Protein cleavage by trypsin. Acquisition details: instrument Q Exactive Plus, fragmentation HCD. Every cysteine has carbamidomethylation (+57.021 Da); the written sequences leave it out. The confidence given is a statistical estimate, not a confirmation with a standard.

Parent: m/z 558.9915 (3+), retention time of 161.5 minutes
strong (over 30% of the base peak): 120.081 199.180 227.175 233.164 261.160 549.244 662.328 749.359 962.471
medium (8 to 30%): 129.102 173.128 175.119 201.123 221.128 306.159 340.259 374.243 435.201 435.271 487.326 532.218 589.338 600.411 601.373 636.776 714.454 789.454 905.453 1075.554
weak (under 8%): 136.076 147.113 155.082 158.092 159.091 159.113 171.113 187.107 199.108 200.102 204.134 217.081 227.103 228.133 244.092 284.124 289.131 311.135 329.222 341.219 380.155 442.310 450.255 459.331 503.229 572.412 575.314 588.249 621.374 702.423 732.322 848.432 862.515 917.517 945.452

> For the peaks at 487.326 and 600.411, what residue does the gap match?
They sit 113.085 apart, and that matches leucine or isoleucine (L/I) (residue mass 113.084).

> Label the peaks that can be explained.
175.119 → y1+ +R
306.159 → y2+ +M
435.201 → y3+ +E
549.244 → y4+ +N
662.328 → y5+ +L
749.359 → y6+ +S
848.432 → y7+ +V
905.453 → y8+ +G
962.471 → y9+ +G
1075.554 → y10+ +L
227.175 → b2+ +LI
340.259 → b3+ +I
487.326 → b4+ +F
600.411 → b5+ +I
158.092 → y1-NH3+
289.131 → y2-NH3+
532.218 → y4-NH3+
945.452 → y9-NH3+
199.180 → a2+
459.331 → a4+
572.412 → a5+
159.113 → int(VS-CO)
171.113 → int(LG)
173.128 → int(SL-CO)
187.107 → int(VS)
201.123 → int(SL)
228.133 → int(LN)
233.164 → int(IF-CO)
244.092 → int(NE)
261.160 → int(IF)
341.219 → int(ILGG)
374.243 → int(IIF)
120.081 → immonium F

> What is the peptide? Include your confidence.
LIIFILGGVSLNEMR, 99%

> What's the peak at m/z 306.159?
m/z: 306.159 | Ion: y2+ | Description: the last 2 residues (MR), charge 1+